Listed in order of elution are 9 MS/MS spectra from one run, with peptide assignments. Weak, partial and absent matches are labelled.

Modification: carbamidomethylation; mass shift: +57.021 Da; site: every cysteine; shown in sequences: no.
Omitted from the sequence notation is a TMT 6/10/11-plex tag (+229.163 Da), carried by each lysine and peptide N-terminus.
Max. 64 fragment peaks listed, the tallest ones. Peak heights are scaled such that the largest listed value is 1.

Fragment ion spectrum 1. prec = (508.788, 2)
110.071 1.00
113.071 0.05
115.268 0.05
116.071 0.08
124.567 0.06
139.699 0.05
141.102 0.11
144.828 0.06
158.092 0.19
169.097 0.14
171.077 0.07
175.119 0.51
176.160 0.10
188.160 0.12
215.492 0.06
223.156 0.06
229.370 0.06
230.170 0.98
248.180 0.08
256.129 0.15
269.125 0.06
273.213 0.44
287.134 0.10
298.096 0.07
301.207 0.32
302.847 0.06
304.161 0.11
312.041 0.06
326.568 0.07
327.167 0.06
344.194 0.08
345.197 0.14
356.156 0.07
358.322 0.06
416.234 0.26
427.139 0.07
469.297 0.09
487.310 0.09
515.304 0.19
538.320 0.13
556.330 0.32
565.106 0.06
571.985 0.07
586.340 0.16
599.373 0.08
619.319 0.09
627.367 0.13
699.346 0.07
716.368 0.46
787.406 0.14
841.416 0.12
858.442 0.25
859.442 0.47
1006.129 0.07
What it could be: {"APASAQSR": "good"}
Chemical formula: C39[13C]4H74N13[15N]O14
Observed mass: 1015.561 Da
Residues whose order the peaks leave open: Q6-S7
Peak assignments: 175.119: y1 | 619.319: y6 | 716.368: y7 | 301.207: b1 | 469.297: b3 | 556.330: b4 | 627.367: b5 | 158.092: y1-NH3 | 699.346: y7-NH3 | 538.320: b4-H2O | 273.213: a1 | 599.373: a5 | 256.129: internal PAS | 269.125: internal SAQ-H2O | 287.134: internal SAQ | 327.167: internal PASA | 230.170: whole tag

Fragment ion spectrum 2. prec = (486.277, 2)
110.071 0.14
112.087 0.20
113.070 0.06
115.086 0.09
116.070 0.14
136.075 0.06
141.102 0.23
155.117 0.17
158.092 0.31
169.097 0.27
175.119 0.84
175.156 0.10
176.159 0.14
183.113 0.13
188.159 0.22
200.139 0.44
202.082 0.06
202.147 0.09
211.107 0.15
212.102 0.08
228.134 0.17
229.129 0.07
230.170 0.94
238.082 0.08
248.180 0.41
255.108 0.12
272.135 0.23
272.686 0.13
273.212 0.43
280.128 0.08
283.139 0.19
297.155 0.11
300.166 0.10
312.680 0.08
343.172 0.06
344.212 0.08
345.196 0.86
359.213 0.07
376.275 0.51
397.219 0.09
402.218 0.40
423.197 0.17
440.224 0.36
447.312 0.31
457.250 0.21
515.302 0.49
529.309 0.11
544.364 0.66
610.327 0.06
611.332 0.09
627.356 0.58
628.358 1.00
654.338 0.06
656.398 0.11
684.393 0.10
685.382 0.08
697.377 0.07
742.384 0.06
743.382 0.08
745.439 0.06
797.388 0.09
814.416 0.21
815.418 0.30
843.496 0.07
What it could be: unknown
Observed mass: 970.539 Da

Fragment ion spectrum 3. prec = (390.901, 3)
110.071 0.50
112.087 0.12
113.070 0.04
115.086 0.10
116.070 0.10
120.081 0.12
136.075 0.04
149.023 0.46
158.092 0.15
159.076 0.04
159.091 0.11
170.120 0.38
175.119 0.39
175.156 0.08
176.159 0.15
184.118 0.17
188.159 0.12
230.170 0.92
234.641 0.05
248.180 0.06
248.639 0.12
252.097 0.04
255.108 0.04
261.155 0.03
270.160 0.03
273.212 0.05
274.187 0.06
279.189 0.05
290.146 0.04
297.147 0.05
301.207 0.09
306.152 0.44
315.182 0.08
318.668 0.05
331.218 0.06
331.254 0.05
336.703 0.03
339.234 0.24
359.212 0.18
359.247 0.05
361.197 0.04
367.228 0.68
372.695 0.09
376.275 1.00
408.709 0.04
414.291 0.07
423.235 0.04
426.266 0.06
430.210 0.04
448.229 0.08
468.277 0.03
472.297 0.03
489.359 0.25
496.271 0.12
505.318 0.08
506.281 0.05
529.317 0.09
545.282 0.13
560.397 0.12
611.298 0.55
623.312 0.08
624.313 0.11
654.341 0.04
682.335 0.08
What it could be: no peptide assigned
Observed mass: 1169.681 Da

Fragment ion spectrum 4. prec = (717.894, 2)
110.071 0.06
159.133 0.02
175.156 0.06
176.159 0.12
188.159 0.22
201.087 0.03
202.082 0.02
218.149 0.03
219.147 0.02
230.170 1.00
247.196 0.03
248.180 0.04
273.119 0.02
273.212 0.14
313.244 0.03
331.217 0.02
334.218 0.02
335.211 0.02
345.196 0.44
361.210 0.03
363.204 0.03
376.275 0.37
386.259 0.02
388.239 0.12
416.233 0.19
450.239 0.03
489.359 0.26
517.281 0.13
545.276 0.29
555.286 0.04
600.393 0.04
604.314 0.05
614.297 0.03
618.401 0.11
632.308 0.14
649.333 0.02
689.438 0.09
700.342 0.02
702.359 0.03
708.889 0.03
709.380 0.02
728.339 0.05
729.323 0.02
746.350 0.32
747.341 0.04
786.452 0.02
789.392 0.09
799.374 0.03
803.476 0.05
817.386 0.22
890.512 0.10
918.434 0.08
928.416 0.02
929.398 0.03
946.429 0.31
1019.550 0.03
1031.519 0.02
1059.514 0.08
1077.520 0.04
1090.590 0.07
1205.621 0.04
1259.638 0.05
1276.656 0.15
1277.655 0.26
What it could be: no reliable match
Observed mass: 1433.773 Da

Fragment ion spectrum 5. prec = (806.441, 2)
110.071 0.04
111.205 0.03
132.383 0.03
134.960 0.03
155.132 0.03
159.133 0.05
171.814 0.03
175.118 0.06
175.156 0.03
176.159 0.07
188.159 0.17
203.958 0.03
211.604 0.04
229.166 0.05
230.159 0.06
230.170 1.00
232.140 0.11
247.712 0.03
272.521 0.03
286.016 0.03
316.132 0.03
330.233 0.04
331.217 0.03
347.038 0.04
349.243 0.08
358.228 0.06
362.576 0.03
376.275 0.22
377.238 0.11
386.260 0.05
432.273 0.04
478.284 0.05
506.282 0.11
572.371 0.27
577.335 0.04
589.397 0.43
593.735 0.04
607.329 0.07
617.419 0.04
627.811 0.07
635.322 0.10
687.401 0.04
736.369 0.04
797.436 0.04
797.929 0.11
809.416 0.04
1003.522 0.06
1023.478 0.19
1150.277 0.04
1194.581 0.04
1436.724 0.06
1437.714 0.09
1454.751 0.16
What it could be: {"FEETTADGRK": "fair"}
Observed mass: 1610.867 Da
Peak assignments: 376.275: y1 | 589.397: y3 | 377.238: b1 | 506.282: b2 | 635.322: b3 | 736.369: b4 | 1023.478: b7 | 572.371: y3-NH3 | 687.401: y4-NH3 | 349.243: a1 | 478.284: a2 | 607.329: a3 | 797.436: precursor-H2O 2+ | 797.929: precursor-NH3 2+ | 230.170: whole tag

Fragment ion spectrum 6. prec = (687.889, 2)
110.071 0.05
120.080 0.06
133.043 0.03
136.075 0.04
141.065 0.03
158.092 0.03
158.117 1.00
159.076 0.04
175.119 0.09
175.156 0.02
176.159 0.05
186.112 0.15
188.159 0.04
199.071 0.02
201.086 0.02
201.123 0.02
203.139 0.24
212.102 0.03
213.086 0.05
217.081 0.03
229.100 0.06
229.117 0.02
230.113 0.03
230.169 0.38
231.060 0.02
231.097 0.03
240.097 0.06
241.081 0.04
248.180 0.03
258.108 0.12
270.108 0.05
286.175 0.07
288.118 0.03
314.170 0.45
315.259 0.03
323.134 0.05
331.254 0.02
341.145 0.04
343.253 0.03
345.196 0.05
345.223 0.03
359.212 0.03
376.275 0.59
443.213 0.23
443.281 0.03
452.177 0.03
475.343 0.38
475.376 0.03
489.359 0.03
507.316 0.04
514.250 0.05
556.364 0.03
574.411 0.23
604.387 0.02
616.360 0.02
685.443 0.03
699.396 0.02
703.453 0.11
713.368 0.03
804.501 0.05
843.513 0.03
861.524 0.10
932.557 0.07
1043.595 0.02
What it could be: no peptide assigned
Observed mass: 1373.763 Da

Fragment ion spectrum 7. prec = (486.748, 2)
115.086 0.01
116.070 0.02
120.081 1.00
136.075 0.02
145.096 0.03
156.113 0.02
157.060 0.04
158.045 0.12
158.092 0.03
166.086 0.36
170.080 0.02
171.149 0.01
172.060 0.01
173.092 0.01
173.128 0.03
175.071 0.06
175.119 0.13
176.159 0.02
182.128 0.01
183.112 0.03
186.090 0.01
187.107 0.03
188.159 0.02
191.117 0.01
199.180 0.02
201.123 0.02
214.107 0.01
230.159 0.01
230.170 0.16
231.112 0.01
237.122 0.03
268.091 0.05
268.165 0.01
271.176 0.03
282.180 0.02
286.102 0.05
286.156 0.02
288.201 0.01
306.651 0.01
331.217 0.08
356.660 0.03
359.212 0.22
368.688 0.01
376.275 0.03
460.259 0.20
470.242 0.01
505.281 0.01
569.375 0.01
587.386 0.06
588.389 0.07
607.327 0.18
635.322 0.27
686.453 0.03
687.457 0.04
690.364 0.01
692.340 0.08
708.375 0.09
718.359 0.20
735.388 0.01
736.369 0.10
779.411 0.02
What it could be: none found
Observed mass: 971.481 Da

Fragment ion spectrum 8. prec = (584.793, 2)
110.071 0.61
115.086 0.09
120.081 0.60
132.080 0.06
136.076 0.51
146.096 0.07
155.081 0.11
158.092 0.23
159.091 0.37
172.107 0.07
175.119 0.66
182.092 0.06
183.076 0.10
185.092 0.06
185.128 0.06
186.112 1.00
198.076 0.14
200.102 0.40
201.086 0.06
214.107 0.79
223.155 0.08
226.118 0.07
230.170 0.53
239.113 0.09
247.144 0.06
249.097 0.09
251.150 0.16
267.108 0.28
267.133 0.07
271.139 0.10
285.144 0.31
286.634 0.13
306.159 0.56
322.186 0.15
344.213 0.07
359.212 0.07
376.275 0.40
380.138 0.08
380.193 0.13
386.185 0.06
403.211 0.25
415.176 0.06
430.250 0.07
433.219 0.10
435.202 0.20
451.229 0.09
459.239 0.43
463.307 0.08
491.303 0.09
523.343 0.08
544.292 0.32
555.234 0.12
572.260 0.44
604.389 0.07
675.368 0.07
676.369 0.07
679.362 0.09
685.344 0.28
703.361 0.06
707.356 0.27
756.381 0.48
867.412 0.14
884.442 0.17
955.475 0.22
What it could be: unassigned
Observed mass: 1167.571 Da

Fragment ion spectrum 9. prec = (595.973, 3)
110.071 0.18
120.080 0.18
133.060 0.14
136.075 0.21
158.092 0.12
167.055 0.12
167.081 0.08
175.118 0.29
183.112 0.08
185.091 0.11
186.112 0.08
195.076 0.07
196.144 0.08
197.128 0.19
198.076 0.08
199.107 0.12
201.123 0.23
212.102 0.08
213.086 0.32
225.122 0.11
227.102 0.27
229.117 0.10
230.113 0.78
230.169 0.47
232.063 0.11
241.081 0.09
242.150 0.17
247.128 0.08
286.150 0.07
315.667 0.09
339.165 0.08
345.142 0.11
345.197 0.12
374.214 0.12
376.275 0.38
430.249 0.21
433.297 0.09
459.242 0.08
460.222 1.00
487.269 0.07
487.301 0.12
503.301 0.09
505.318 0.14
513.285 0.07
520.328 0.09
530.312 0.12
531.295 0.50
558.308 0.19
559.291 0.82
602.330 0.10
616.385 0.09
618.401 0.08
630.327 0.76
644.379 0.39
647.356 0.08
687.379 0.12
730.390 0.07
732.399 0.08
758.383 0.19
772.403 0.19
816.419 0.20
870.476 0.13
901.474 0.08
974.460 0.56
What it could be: no peptide assigned
Observed mass: 1784.897 Da
Part of the spectrum fits: AETLPEVEAELAQR/3 at m/z 595.66, with 175.118: y1 | 374.214: y3 | 430.249: b2 | 487.301: y4 | 531.295: b3 | 644.379: b4 | 687.379: y6 | 816.419: y7 | 870.476: b6

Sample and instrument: The sample derives from Homo sapiens. The sample: strain: KKU-213; material: biliary tract cancer cells; extract: whole proteome. Digestion was done with trypsin. MS used: Q Exactive.